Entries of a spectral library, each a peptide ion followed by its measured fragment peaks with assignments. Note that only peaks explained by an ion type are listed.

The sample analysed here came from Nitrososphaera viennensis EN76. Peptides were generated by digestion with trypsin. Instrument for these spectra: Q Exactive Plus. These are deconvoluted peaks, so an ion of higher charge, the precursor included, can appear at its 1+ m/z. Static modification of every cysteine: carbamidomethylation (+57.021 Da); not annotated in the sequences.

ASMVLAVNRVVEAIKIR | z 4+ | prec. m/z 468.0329
1367.850:1.000 y12
1480.932:0.712 y13
1296.812:0.490 y11
203.122:0.390 int. MV-CO
131.082:0.189 a2
185.165:0.168 int. VL-CO
231.117:0.142 int. MV
159.077:0.138 b2
191.085:0.137 int. SM-CO
272.106:0.126 b3-H2O
219.080:0.118 int. SM
1580.006:0.111 y14
175.119:0.079 y1
599.373:0.056 y10(2+)
600.420:0.055 y5
213.160:0.053 int. VL
214.119:0.034 int. VN
529.386:0.033 y4
729.458:0.031 y6
416.299:0.025 y3
284.198:0.025 int. VLA
318.150:0.024 int. SMV
300.715:0.020 y5(2+)
288.204:0.020 y2
Est. probability: 99%